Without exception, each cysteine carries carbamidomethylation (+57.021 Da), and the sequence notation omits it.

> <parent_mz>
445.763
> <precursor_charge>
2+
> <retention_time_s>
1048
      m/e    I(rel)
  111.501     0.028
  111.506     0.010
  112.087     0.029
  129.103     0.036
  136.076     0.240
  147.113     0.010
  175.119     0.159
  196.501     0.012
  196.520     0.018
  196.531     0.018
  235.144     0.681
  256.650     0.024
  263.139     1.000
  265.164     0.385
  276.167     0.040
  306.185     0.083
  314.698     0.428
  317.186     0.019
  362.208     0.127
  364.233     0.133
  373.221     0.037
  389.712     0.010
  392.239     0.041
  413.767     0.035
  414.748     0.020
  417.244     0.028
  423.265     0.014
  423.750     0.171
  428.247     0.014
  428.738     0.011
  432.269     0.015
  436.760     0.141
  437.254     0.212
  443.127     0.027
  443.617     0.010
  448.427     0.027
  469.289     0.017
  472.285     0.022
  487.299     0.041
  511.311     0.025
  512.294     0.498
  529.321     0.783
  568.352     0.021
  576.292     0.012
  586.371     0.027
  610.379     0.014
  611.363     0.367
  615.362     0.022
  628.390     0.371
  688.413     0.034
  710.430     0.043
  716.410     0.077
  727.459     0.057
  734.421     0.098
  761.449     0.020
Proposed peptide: YVVPRTR 99%
PTMs: none; Calculated mass: 889.5134 Da; Bonds covered: 6 of 6; Order taken from the database: none
Marked peaks: immonium R-NH3 112.087; immonium Y 136.076; y1 175.119; a2 235.144; y4-NH3(2+) 256.650; b2 263.139; y4(2+) 265.164; y2 276.167; y5-NH3(2+) 306.185; y5(2+) 314.698; b3 362.208; y6(2+) 364.233; y3 432.269; precursor-H2O(2+) 436.760; precursor-NH3(2+) 437.254; y4-H2O 511.311; y4-NH3 512.294; y4 529.321; y5-H2O 610.379; y5-NH3 611.363; b5 615.362; y5 628.390; a6 688.413; y6-NH3 710.430; b6 716.410; y6 727.459

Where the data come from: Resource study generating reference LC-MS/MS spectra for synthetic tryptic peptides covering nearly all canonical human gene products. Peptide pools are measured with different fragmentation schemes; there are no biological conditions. Acquired with HCD fragmentation. Sample: chemically synthesised peptides.